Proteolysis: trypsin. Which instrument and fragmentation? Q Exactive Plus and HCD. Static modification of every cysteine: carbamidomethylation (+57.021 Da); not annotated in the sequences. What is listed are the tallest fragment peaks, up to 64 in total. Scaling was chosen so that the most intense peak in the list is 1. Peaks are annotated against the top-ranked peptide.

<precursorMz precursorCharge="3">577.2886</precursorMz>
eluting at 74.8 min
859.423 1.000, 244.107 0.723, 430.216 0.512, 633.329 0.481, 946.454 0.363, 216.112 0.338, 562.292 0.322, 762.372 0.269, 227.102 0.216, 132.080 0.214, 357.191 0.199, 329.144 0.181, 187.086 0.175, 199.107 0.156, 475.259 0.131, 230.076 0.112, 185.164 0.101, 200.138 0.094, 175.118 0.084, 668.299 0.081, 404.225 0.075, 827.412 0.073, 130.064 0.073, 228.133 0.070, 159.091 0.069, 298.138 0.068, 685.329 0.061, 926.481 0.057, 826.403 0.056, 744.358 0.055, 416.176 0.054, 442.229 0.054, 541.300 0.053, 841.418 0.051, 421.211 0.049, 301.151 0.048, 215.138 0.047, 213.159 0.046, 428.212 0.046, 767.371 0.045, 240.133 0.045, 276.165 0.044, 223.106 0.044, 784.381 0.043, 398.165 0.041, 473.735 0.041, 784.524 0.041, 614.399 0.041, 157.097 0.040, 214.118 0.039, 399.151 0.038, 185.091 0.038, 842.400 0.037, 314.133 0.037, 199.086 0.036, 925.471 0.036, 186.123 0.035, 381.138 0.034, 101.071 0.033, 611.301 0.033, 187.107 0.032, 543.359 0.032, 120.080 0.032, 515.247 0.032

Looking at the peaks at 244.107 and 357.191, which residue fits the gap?
The spacing of 113.084 matches leucine or isoleucine (L/I), whose residue mass is 113.084.

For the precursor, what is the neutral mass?
1728.844 Da, where the mass equals 3 times (m/z − 1.00728).

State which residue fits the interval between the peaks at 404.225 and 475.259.
The spacing comes out at 71.034. That corresponds to alanine (A), residue mass 71.037.

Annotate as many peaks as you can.
y1 175.12 | y2 276.17 | y3 404.23 | y4 475.26 | y5 562.29 | y6 633.33 | y7 762.37 | y8 859.42 | y8(2+) 430.22 | y9 946.45 | y9(2+) 473.74 | b2 244.11 | b3 357.19 | b6 685.33 | y7-18 744.36 | y8-18 841.42 | y8-17 842.40 | y8-18(2+) 421.21 | b6-17 668.30 | b7-17 767.37 | a2 216.11 | int. SP-28 157.10 | int. SP 185.09 | int. LV-28 185.16 | int. NV-28 186.12 | int. VS 187.11 | int. PE-28 199.11 | int. LV 213.16 | int. NV 214.12 | int. PE 227.10 | int. DN 230.08 | int. PEA 298.14 | int. NVS 301.15 | int. SPE 314.13 | int. VDN 329.14 | int. DNVS 416.18 | int. VDNV 428.21 | int. LVDN 442.23 | imm. Q 101.07 | imm. W 159.09

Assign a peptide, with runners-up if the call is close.
- GWLVDNVSPEASAQTR | confident, 99%

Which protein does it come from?
Triosephosphate isomerase (AXG93_1154s1870, A0A176WT02), residues 279 to 294.

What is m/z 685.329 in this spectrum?
The peak at m/z 685.329 belongs to b6, i.e. the first 6 residues (GWLVDN), charge 1+.